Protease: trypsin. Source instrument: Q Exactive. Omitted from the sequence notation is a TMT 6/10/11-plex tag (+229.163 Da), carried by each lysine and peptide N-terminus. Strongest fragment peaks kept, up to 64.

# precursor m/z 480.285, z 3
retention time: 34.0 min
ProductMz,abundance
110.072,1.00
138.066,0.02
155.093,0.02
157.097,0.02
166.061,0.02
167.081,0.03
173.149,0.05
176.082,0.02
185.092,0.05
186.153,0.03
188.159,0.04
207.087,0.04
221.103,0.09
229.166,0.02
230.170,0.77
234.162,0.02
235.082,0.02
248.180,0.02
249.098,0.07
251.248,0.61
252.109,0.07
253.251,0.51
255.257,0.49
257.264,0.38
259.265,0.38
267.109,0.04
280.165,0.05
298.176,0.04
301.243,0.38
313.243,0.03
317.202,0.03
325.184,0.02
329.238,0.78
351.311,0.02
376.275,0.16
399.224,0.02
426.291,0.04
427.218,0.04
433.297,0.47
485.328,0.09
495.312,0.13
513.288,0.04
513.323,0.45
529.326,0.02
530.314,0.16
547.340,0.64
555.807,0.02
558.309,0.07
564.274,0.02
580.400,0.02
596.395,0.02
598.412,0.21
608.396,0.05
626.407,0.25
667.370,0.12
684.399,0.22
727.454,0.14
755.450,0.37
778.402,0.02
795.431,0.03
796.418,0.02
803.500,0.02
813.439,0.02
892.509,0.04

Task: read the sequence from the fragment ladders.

Precursor at m/z 480.285 and 3+, hence neutral mass 1437.833 Da.

y series, reading in from the C-terminus, initial value water plus a proton (19.018):
y1 376.275: +357.257 = K(+229.16)
y2 433.297: +57.022 = G
y3 547.340: +114.043 = N
y4 684.399: +137.059 = H
y5 813.439: +129.040 = E
What is left from the last y ion to MH+: 625.40 = a gap that this step does not resolve

b ladder, read from the N-terminal end, beginning with a proton (1.007):
b1 329.238: +328.231 = V with the terminal +229.16
b2 426.291: +97.053 = P
b3 513.323: +87.032 = S
b4 626.407: +113.084 = L/I
b5 755.450: +129.043 = E
b6 892.509: +137.059 = H
Last b -> MH+ - H2O (whole peptide): 528.32 = a gap that this step does not resolve

The match is VPSLEHNGK (calculated mass 1437.835 Da). Caveat: nothing in these steps tells L from I.

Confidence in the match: 0.99
Ion assignments: 110.07 (imm(H)), 157.10 (internal PS-CO), 167.08 (internal PS-H2O), 185.09 (internal PS), 230.17 (tag ion), 249.10 (internal EH-H2O), 252.11 (internal HN), 267.11 (internal EH), 280.17 (internal PSL-H2O), 298.18 (internal PSL), 301.24 (a1), 329.24 (b1), 376.28 (y1), 426.29 (b2), 427.22 (internal PSLE), 433.30 (y2), 485.33 (a3), 495.31 (b3-H2O), 513.32 (b3), 529.33 (y3-H2O), 530.31 (y3-NH3), 547.34 (y3), 555.81 (y8^2+), 564.27 (internal PSLEH), 598.41 (a4), 608.40 (b4-H2O), 626.41 (b4), 667.37 (y4-NH3), 684.40 (y4), 727.45 (a5), 755.45 (b5), 795.43 (y5-H2O), 796.42 (y5-NH3), 813.44 (y5), 892.51 (b6)